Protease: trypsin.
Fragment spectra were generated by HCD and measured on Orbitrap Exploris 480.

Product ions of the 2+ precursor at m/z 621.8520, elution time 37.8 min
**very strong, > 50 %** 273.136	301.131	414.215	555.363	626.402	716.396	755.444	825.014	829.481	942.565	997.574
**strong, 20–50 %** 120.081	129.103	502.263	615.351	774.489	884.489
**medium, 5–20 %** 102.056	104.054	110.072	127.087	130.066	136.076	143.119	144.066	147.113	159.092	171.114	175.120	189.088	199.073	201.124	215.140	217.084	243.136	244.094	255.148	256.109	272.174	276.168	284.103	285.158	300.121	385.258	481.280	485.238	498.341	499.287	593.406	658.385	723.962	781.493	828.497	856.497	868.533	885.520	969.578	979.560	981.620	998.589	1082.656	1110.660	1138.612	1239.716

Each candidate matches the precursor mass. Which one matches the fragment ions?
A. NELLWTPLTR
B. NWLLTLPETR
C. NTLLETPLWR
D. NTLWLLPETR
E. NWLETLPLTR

B = NWLLTLPETR.

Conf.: confident, 99%
Interpreted peaks: y1 = 175.120, y2 = 276.168, y4 = 502.263, y5 = 615.351, y6 = 716.396, y7 = 829.481, y8 = 942.565, b2 = 301.131, b3 = 414.215, y4-NH3 = 485.238, b2-NH3 = 284.103, a2 = 273.136, LT internal = 215.140, imm. E = 102.056, imm. W = 159.092
Further peaks fit a co-eluting peptide: DTTTVRPILIEAGILPR/3 at m/z 622.37, with b2 = 217.084, y2 = 272.174, y3 = 385.258, y4 = 498.341, y5 = 555.363, y6 = 626.402, y7 = 755.444, y8 = 868.533, b8 = 884.489, b9 = 997.574, b10 = 1110.660